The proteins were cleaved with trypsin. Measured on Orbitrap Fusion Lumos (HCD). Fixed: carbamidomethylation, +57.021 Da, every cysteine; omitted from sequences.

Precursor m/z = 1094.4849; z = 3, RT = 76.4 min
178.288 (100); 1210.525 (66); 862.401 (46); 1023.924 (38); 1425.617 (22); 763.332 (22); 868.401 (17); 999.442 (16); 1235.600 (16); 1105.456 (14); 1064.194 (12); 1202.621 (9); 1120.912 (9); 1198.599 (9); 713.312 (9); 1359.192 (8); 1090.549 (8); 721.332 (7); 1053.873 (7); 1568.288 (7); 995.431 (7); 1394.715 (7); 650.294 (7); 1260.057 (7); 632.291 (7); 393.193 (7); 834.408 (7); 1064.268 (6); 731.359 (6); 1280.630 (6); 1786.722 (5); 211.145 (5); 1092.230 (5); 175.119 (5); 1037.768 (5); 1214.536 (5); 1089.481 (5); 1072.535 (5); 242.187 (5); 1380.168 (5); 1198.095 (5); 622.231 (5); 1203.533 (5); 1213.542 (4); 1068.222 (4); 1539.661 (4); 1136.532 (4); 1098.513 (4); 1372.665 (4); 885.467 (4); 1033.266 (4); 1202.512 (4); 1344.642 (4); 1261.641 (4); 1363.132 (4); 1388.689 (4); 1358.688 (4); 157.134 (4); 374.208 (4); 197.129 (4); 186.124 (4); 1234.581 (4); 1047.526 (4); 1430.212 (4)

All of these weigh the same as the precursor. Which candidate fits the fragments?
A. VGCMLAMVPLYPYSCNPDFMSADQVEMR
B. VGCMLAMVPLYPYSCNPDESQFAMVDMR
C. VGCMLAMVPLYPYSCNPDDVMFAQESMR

Candidate C, VGCMLAMVPLYPYSCNPDDVMFAQESMR. Totals of matched b and y ions: 15 for A, 15 for B and 21 for C.

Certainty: near certain
Annotation: 175.119 (y1); 197.129 (int VP); 211.145 (int PL); 374.208 (int PLY); 393.193 (y3); 622.231 (int PYSCN); 632.291 (b6); 650.294 (y5); 713.312 (y12(2+)); 721.332 (y6); 763.332 (b7); 834.408 (a8); 862.401 (b8); 868.401 (y7); 999.442 (y8); 1023.924 (y17(2+)); 1072.535 (b10); 1098.513 (y9); 1105.456 (y18(2+)); 1210.525 (y20(2+)); 1213.542 (y10); 1214.536 (y10 M+1); 1235.600 (b11); 1260.057 (y21(2+)); 1425.617 (y12); 1539.661 (y13); 1786.722 (y15)